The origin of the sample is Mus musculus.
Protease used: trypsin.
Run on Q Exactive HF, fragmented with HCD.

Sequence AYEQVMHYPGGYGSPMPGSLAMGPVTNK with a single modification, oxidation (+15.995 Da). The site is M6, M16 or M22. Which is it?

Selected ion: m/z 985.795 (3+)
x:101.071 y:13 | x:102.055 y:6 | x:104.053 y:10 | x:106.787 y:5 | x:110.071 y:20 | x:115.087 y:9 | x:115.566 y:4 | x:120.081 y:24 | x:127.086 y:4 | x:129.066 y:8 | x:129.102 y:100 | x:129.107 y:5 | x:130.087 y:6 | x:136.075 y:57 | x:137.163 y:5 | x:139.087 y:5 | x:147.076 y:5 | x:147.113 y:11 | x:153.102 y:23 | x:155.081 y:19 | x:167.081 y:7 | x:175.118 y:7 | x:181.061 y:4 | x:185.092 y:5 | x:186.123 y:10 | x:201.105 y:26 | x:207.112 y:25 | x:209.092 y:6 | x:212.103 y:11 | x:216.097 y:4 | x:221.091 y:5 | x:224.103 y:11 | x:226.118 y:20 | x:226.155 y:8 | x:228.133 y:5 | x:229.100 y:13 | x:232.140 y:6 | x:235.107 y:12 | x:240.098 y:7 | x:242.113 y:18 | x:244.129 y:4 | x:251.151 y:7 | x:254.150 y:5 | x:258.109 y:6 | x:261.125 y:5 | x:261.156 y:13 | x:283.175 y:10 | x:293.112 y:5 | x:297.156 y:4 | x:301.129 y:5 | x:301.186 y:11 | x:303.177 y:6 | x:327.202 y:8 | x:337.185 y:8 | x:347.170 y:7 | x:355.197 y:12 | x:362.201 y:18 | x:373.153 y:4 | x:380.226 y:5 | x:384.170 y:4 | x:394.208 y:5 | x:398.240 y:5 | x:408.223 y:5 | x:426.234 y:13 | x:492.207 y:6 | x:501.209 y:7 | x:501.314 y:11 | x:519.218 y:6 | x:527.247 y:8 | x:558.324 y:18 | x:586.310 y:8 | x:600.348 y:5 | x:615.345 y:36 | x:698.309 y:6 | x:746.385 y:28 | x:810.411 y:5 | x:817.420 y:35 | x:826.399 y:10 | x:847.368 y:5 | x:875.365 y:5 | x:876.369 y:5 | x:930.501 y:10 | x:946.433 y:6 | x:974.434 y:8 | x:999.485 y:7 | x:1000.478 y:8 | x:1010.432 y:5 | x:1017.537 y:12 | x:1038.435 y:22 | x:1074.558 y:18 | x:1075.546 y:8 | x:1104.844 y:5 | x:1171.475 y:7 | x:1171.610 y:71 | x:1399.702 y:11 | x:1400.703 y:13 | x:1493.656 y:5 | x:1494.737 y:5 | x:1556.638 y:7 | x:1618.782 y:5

M6 is the modified position, so the peptide reads AYEQVM(ox)HYPGGYGSPMPGSLAMGPVTNK. M6, not M16, is consistent with b8 at 1038.435, y14 at 1399.702 and b14 at 1556.638. y7 at 746.385, y8 at 817.420 and y12 at 1171.610 will fit M6 but will not fit M22.

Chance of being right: 90%
Peaks accounted for: 101.071 = imm. Q, 102.055 = imm. E, 104.053 = imm. M, 110.071 = imm. H, 129.102 = y1-H2O, 130.087 = y1-NH3, 136.075 = imm. Y, 147.113 = y1, 207.112 = a2, 212.103 = internal PGG, 224.103 = internal GSP-H2O, 235.107 = b2, 242.113 = internal GSP, 244.129 = y2-NH3, 254.150 = internal GPV, 261.156 = y2, 355.197 = internal PGSL, 362.201 = y3, 373.153 = internal GSPM, 384.170 = internal VM(ox)H, 426.234 = internal PGSLA, 492.207 = b4, 519.218 = internal PGGYGS, 558.324 = y5, 586.310 = y12²⁺, 615.345 = y6, 746.385 = y7, 817.420 = y8, 875.365 = b7, 876.369 = b7 isotope, 930.501 = y9, 974.434 = b8-CH4SO, 1010.432 = a8, 1017.537 = y10, 1038.435 = b8, 1074.558 = y11, 1171.610 = y12, 1399.702 = y14, 1400.703 = y14 isotope, 1556.638 = b14